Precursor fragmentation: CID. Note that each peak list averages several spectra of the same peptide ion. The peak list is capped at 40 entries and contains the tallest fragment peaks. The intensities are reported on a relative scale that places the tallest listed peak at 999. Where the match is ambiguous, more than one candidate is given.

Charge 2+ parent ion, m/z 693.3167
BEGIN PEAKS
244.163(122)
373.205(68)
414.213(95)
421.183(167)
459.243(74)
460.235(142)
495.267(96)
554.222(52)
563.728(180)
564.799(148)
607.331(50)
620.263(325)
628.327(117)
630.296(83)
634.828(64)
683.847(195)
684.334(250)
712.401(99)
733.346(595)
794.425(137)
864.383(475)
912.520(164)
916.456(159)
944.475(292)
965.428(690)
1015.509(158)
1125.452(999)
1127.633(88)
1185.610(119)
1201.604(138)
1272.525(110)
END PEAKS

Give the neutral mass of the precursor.
1384.619 Da, from (m/z − 1.00728) × 2.

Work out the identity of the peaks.
244.163 y2 +PK; 373.205 y3 +E; 460.235 y4 +S; 620.263 y5 +C[Carbamidomethyl]; 733.346 y6 +I; 864.383 y7 +M; 965.428 y8 +T; 1125.452 y9 +C[Carbamidomethyl]; 1272.525 y10 +F; 421.183 b3 +LFC[Carbamidomethyl]; 554.222 y9-H2O++

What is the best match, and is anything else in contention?
LFC[Carbamidomethyl]TMIC[Carbamidomethyl]SEPK [firm, 99%]

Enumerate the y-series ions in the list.
y2, y3, y4, y5, y6, y7, y8, y9 and y10.

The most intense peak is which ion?
The ion observed at m/z 1125.452 is y9. It represents the last 9 residues (CTMICSEPK), charge 1+.

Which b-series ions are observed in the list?
b3.

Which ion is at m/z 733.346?
The ion observed at m/z 733.346 is y6. It represents the last 6 residues (ICSEPK), charge 1+.